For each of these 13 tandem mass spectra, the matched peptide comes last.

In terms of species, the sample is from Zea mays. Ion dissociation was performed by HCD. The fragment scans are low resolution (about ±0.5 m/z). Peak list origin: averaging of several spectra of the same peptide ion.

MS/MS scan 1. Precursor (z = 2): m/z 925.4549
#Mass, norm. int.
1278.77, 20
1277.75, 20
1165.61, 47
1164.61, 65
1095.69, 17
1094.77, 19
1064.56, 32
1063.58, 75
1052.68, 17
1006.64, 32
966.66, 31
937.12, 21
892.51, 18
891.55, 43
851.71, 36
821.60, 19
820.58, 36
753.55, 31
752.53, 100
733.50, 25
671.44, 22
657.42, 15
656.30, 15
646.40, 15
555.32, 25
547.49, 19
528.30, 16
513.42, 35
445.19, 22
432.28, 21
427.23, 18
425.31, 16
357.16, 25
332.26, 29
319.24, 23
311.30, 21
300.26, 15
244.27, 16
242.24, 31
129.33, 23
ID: IQDDTLTGN(deam)ASSVDIATK (99%)
Molecular formula: C76H128N20O33
Explained intensity: 52%
Assigned peaks: {"319.24": "y3", "432.28": "y4", "547.49": "y5", "646.40": "y6", "733.50": "y7", "820.58": "y8", "891.55": "y9", "1006.64": "y10", "1063.58": "y11", "1164.61": "y12", "1277.75": "y13", "242.24": "b2", "357.16": "b3", "555.32": "b5-18", "821.60": "y8 M+1", "892.51": "y9 M+1", "1064.56": "y11 M+1", "1165.61": "y12 M+1", "1278.77": "y13 M+1"}

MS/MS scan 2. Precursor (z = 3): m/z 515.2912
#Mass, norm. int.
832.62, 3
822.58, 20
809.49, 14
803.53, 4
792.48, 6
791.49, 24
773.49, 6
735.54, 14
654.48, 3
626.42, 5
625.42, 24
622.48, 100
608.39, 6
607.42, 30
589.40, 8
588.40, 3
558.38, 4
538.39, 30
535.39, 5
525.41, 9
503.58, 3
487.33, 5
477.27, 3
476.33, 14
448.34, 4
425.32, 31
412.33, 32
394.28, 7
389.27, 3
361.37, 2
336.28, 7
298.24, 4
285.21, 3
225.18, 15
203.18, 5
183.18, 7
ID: HSTVISPSLPIHGAK (99%)
Molecular formula: C69H114N20O20
Explained intensity: 79%
Assigned peaks: {"412.33": "y4", "525.41": "y5", "622.48": "y6", "735.54": "y7", "822.58": "y8", "225.18": "b2", "425.32": "b4", "538.39": "b5", "625.42": "b6", "809.49": "b8", "394.28": "y4-18", "607.42": "b6-18", "791.49": "b8-18", "298.24": "a3", "608.39": "b6-18 M+1", "792.48": "b8-18 M+1"}

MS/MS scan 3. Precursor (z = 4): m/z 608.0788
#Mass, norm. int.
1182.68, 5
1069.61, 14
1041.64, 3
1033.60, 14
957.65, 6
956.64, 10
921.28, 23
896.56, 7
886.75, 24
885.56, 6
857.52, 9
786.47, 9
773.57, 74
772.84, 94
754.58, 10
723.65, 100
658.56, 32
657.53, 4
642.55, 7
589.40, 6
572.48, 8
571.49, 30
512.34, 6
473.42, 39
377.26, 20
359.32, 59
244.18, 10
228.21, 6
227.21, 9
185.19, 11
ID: GGFDVLAVHHPEGEVINSVIIAR (90%)
Molecular formula: C109H173N31O32
Explained intensity: 68%
Assigned peaks: {"359.32": "y3", "571.49": "y5", "658.56": "y6", "512.34": "y14(3+)", "377.26": "b4", "589.40": "b6", "896.56": "b9", "1033.60": "b10", "886.75": "b17(2+)", "754.58": "y7-18", "244.18": "b3-18", "723.65": "b14(2+) or y20(3+)", "772.84": "b15(2+) or y21(3+)", "921.28": "y17(2+) or b18-18(2+)", "572.48": "y5 M+1"}

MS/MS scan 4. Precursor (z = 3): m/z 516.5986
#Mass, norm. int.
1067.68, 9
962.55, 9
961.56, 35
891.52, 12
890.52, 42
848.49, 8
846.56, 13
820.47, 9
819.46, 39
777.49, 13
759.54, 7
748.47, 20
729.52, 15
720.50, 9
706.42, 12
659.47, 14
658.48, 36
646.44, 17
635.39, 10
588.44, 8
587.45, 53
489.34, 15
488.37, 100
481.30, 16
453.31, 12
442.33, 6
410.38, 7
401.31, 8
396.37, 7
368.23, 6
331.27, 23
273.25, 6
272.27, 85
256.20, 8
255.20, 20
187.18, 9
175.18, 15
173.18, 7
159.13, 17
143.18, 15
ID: IDDHPGLAAAVSEPR (99%)
Molecular formula: C66H106N20O23
Explained intensity: 76%
Assigned peaks: {"175.18": "y1", "272.27": "y2", "401.31": "y3", "488.37": "y4", "587.45": "y5", "658.48": "y6", "729.52": "y7", "1067.68": "y11", "635.39": "b6", "748.47": "b7", "819.46": "b8", "410.38": "b8(2+)", "890.52": "b9", "961.56": "b10", "255.20": "y2-17", "453.31": "a4", "481.30": "b4 or b10(2+)", "489.34": "y4 M+1", "588.44": "y5 M+1", "659.47": "y6 M+1", "820.47": "b8 M+1", "891.52": "b9 M+1", "962.55": "b10 M+1"}

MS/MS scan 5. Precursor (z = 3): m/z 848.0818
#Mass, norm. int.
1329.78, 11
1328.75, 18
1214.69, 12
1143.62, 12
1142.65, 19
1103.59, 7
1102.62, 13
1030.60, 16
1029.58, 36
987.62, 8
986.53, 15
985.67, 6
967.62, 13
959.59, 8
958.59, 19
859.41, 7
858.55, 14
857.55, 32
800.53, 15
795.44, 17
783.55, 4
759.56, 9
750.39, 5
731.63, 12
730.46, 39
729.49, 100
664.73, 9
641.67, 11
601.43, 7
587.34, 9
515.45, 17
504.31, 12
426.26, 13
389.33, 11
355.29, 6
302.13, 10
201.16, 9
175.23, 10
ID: KAENPSPAYALGEIDEGAPGADIEK (90%)
Molecular formula: C110H172N28O41
Explained intensity: 76%
Assigned peaks: {"389.33": "y3", "504.31": "y4", "729.49": "y7", "800.53": "y8", "857.55": "y9", "986.53": "y10", "1214.69": "y12", "795.44": "b8", "1029.58": "b10", "515.45": "b10(2+)", "1142.65": "b11", "1328.75": "b13", "664.73": "b13(2+)", "783.55": "y8-17", "426.26": "b4-17", "958.59": "b9 or y19(2+)", "730.46": "y7 M+1", "858.55": "y9 M+1", "987.62": "y10 M+1", "1030.60": "b10 M+1", "1143.62": "b11 M+1", "1329.78": "b13 M+1"}

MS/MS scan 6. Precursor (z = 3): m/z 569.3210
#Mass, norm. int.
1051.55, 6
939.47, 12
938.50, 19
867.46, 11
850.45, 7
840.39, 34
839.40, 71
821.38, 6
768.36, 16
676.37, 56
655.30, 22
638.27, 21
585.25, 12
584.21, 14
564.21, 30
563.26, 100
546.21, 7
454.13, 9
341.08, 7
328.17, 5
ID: IQDNLALVYLSSITR (90%)
Molecular formula: C76H128N20O24
Explained intensity: 96%
Assigned peaks: {"563.26": "y5", "676.37": "y6", "839.40": "y7", "938.50": "y8", "1051.55": "y9", "584.21": "b5", "655.30": "b6", "328.17": "b6(2+)", "768.36": "b7", "867.46": "b8", "546.21": "y5-17", "821.38": "y7-18", "454.13": "b4-17", "638.27": "b6-17", "850.45": "b8-17", "564.21": "y5 M+1", "840.39": "y7 M+1", "939.47": "y8 M+1"}

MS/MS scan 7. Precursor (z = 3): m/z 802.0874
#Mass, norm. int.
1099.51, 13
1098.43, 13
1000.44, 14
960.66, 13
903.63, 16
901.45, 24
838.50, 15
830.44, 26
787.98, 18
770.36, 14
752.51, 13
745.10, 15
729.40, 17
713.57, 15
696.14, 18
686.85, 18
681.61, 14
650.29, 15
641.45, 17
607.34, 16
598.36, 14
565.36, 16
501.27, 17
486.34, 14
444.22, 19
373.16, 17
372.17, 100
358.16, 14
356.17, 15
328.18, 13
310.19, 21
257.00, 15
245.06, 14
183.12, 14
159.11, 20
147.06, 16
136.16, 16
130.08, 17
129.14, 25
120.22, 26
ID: GAGAVIHSHGIETC(cam)IATMLIPGAK (99%)
Molecular formula: C104H174N30O31S2
Explained intensity: 53%
From protein: Probable bifunctional methylthioribulose-1-phosphate dehydratase/enolase-phosphatase E1 (B4G0F3)
Protein positions: 126-149
Assigned peaks: {"147.06": "y1", "372.17": "y4", "598.36": "y6", "729.40": "y7", "830.44": "y8", "901.45": "y9", "257.00": "b4", "356.17": "b5", "444.22": "b10(2+)", "1000.44": "b11", "565.36": "b12(2+)", "696.14": "b14(2+)", "752.51": "b15(2+)", "838.50": "b17(2+)", "960.66": "b19(2+)", "686.85": "b14-18(2+)", "328.18": "a5", "787.98": "y15(2+) or b16(2+)", "373.16": "y4 M+1"}

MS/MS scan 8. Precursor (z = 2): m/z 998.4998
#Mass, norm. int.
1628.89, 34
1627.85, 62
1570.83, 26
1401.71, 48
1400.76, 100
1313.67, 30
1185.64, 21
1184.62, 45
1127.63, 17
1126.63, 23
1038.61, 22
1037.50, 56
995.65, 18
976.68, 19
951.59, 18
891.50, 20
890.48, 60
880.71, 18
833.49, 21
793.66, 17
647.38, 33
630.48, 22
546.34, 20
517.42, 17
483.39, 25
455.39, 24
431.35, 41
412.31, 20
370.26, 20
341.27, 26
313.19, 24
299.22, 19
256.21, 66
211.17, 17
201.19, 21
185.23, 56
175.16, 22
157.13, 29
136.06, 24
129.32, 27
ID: LAAIGGISEFFGWTDQQR (99%)
Molecular formula: C91H134N24O27
Explained intensity: 72%
Assigned peaks: {"175.16": "y1", "431.35": "y3", "546.34": "y4", "647.38": "y5", "833.49": "y6", "890.48": "y7", "1037.50": "y8", "1184.62": "y9", "1313.67": "y10", "1400.76": "y11", "1570.83": "y13", "1627.85": "y14", "185.23": "b2", "256.21": "b3", "483.39": "b6", "341.27": "a4", "455.39": "a6", "157.13": "y1-18 or a2", "891.50": "y7 M+1", "1038.61": "y8 M+1", "1185.64": "y9 M+1", "1401.71": "y11 M+1", "1628.89": "y14 M+1"}

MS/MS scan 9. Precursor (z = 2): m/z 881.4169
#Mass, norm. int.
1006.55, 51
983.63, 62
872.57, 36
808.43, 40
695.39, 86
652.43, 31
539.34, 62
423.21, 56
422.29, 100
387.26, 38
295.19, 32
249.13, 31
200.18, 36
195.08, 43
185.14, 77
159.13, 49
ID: GAHGVC(cam)ILTEWDEFK (90%)
Molecular formula: C79H116N20O24S
Explained intensity: 41%
Assigned peaks: {"422.29": "b5", "695.39": "b7", "808.43": "b8", "295.19": "a4", "872.57": "p-18(2+)", "159.13": "imm W"}

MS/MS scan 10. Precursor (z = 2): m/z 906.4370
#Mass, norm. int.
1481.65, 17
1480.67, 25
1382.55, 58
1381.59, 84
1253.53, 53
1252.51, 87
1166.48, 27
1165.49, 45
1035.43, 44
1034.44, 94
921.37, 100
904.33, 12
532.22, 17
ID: LAFVESMINAMTAEER (90%)
Molecular formula: C77H126N20O26S2
Explained intensity: 100%
Assigned peaks: {"921.37": "y8", "1034.44": "y9", "1165.49": "y10", "1252.51": "y11", "1381.59": "y12", "1480.67": "y13", "904.33": "y8-17", "532.22": "a5", "1035.43": "y9 M+1", "1166.48": "y10 M+1", "1253.53": "y11 M+1", "1382.55": "y12 M+1", "1481.65": "y13 M+1"}

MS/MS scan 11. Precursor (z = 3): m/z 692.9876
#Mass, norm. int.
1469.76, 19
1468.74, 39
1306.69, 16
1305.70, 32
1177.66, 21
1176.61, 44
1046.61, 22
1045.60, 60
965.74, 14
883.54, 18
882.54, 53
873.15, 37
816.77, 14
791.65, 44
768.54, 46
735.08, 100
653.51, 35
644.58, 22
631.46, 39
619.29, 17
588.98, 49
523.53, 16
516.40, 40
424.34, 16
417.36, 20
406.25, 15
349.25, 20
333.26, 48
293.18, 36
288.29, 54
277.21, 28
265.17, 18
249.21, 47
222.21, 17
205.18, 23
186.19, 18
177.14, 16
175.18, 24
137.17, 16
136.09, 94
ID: FGQYIYEMYNHDVELR (99%)
Molecular formula: C95H133N23O28S
Explained intensity: 81%
Assigned peaks: {"175.18": "y1", "288.29": "y2", "417.36": "y3", "516.40": "y4", "631.46": "y5", "768.54": "y6", "882.54": "y7", "1045.60": "y8", "523.53": "y8(2+)", "349.25": "y8(3+)", "1176.61": "y9", "588.98": "y9(2+)", "1305.70": "y10", "653.51": "y10(2+)", "1468.74": "y11", "735.08": "y11(2+)", "791.65": "y12(2+)", "873.15": "y13(2+)", "965.74": "y15(2+)", "205.18": "b2", "333.26": "b3", "644.58": "y10-18(2+)", "177.14": "a2", "136.09": "imm Y", "883.54": "y7 M+1", "1046.61": "y8 M+1", "1177.66": "y9 M+1", "1306.69": "y10 M+1", "1469.76": "y11 M+1"}

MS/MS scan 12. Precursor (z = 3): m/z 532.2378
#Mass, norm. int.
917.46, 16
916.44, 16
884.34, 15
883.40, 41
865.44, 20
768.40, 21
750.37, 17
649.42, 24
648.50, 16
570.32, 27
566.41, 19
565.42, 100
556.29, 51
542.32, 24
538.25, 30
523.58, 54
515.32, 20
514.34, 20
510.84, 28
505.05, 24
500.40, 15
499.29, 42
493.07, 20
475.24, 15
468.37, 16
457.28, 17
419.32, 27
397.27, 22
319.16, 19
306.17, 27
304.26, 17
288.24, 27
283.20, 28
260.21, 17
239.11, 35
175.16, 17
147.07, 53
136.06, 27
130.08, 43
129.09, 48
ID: HTMEGPDDM(ox)PAHIK (99%)
Molecular formula: C66H103N19O23S2
Explained intensity: 51%
Assigned peaks: {"147.07": "y1", "260.21": "y2", "397.27": "y3", "468.37": "y4", "565.42": "y5", "283.20": "y5(2+)", "239.11": "b2", "499.29": "b4", "556.29": "b5", "768.40": "b7", "883.40": "b8", "129.09": "y1-18", "538.25": "b5-18", "750.37": "b7-18", "500.40": "b4 M+1", "566.41": "y5 M+1", "884.34": "b8 M+1"}

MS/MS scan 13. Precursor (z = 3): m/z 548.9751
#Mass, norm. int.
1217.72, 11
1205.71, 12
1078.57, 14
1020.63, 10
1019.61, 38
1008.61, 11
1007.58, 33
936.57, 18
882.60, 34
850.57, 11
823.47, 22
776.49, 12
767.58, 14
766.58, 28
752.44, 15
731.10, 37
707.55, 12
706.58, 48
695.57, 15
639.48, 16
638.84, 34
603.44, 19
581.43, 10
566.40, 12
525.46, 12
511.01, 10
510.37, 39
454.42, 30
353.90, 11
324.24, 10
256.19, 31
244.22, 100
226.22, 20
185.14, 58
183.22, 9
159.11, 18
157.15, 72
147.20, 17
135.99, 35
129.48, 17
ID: LAAIAWHDELAPLPK (99%)
Molecular formula: C78H121N19O20
Explained intensity: 69%
Assigned peaks: {"147.20": "y1", "244.22": "y2", "454.42": "y4", "525.46": "y5", "882.60": "y8", "1019.61": "y9", "510.37": "y9(2+)", "1205.71": "y10", "603.44": "y10(2+)", "638.84": "y11(2+)", "695.57": "y12(2+)", "731.10": "y13(2+)", "766.58": "y14(2+)", "185.14": "b2", "256.19": "b3", "1007.58": "b9", "226.22": "y2-18", "157.15": "a2", "159.11": "imm W", "1008.61": "b9 M+1", "1020.63": "y9 M+1"}